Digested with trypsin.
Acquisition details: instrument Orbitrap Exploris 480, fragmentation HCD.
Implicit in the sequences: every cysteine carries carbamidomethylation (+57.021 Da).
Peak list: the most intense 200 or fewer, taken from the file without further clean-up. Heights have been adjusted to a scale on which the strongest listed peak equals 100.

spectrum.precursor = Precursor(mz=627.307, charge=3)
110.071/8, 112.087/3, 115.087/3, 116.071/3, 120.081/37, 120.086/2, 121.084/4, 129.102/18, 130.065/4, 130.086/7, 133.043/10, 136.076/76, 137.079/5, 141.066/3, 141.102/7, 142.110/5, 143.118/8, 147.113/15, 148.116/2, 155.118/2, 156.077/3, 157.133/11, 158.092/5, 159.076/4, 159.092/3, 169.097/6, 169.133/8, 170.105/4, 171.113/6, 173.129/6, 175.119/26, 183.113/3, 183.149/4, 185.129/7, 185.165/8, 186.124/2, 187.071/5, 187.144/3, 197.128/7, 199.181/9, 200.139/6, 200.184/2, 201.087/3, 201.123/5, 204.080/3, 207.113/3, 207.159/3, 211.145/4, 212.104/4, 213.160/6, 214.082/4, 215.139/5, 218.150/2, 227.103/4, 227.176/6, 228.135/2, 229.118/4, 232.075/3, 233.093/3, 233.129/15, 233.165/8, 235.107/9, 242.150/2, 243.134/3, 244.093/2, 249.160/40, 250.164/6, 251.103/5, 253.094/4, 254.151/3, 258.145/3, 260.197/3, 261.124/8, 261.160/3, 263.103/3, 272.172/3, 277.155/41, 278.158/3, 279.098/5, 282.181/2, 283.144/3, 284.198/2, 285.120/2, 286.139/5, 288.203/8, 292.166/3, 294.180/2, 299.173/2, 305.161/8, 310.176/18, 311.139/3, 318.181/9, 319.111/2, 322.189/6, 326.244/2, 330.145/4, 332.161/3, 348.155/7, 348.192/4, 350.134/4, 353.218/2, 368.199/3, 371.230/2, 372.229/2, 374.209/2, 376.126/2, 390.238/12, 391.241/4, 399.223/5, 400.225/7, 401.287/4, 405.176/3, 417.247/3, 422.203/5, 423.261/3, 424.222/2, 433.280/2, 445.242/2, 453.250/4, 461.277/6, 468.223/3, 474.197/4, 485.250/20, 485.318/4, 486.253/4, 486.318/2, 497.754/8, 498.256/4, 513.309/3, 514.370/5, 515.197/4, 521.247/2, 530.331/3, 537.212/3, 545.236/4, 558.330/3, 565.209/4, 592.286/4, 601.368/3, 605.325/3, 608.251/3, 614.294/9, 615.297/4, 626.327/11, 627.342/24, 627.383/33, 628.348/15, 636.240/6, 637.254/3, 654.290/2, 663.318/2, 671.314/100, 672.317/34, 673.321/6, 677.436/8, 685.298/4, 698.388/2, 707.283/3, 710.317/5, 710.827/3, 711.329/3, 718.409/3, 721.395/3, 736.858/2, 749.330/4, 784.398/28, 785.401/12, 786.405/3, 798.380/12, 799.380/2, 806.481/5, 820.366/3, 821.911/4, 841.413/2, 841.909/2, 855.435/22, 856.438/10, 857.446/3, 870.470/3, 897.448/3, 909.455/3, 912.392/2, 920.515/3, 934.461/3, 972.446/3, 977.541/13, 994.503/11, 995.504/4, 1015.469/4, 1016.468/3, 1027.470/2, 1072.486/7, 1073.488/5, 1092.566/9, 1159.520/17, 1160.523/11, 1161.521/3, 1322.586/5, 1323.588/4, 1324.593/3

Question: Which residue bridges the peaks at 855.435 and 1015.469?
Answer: Subtraction gives 160.034, which matches the residue mass of cysteine (C) with carbamidomethylation (160.031).

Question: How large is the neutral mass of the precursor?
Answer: The calculation (m/z − 1.00728) × 3 returns 1878.899 Da.

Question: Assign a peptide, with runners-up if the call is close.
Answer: LYIAPYSGCAIGEYFR
How sure: 99%

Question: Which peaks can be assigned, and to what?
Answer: imm. R-NH3 at 112.087, imm. F at 120.081, imm. F 13C at 121.084, imm. C(cam) at 133.043, imm. Y at 136.076, imm. Y 13C at 137.079, internal-AP-CO at 141.102, internal-IG-CO at 143.118, internal-IA-CO at 157.133, y1-NH3 at 158.092, internal-GE-CO at 159.076, internal-AP at 169.097, internal-IG at 171.113, y1 at 175.119, internal-IA at 185.129, internal-GE at 187.071, internal-CA-CO at 204.080, internal-CA at 232.075, internal-YS-H2O at 233.093, internal-PY-CO at 233.129, internal-AIG at 242.150, a2 at 249.160, a2 13C at 250.164, internal-YS at 251.103, internal-PY at 261.124, b2 at 277.155, b2 13C at 278.158, internal-IAP at 282.181, internal-YF-CO at 283.144, y2-NH3 at 305.161, internal-YF at 311.139, y2 at 322.189, internal-PYS-H2O at 330.145, internal-APY at 332.161, internal-PYS at 348.155, internal-YIA at 348.192, internal-GEY at 350.134, internal-SGCA at 376.126, b3 at 390.238, b3 13C at 391.241, internal-PYSG at 405.176, a4 at 433.280, internal-YIAP at 445.242, b4 at 461.277, y3-NH3 at 468.223, y3 at 485.250, y3 13C at 486.253, a5 at 530.331, b5 at 558.330, internal-PYSGC at 565.209, y4 at 614.294, y4 13C at 615.297, y5-NH3 at 654.290, y5 at 671.314, y5 13C at 672.317, y5 13C2 at 673.321, y12 2+ at 710.317, b6 at 721.395, y6 at 784.398, y6 13C at 785.401, y6 13C2 at 786.405, y7 at 855.435, y7 13C at 856.438, y7 13C2 at 857.446, y8 at 1015.469, y8 13C at 1016.468, y9 at 1072.486, y9 13C at 1073.488, y10 at 1159.520, y10 13C at 1160.523, y10 13C2 at 1161.521, y11 at 1322.586, y11 13C at 1323.588, y11 13C2 at 1324.593

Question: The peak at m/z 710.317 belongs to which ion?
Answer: The signal at m/z 710.317 is annotated y12 2+: the last 12 residues (PYSGCAIGEYFR), charge 2+.

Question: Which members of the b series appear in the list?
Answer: b2, b3, b4, b5 and b6.